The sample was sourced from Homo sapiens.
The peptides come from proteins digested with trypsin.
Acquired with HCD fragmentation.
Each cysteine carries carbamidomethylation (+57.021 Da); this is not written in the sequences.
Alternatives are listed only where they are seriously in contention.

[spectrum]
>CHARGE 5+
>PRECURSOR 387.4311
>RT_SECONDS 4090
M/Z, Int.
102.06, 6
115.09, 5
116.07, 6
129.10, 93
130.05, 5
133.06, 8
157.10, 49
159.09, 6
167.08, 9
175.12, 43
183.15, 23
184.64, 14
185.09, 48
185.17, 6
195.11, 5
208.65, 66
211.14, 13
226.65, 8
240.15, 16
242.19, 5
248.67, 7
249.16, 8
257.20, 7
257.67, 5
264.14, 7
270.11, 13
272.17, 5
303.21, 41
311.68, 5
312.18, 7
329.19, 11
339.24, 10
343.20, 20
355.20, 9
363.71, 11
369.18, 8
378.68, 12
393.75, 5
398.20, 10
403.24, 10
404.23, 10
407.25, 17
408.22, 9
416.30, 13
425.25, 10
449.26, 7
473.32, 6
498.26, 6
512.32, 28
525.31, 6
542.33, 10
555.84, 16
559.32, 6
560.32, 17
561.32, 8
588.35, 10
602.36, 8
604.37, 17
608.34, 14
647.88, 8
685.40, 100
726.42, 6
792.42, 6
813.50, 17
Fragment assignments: 685.40 y6, 129.10 b2++, 208.65 y3++, 157.10 internal GV, 185.09 internal PS, 175.12 y1, 303.21 y2, 512.32 y9++, 183.15 internal PI-CO, 343.20 y6++, 407.25 y7++, 604.37 y11++, 813.50 y7, 555.84 y10++, 608.34 internal PIKPGD, 416.30 y3, 211.14 internal PI, 270.11 internal PGD, 363.71 b7++, 398.20 internal KPGD, 588.35 y5, 339.24 internal PIK, 542.33 b5, 355.20 b7-NH3++, 167.08 internal PS-H2O, 647.88 y12++, 257.20 b2, 449.26 b13+++, 726.42 b7, 102.06 imm(E), 525.31 b5-NH3, 311.68 b6-NH3++, 242.19 internal IK
Sequence: KKGVEPSPSPIKPGDIKR, 0.99
PTMs: none
Elemental formula: C86H149N25O25
Calculated mass: 1932.1156 Da
Precursor error: +1.8 ppm
Bonds covered: 12 of 17
Residues the ladder does not order: G3-E5, P10-I11, G14-D15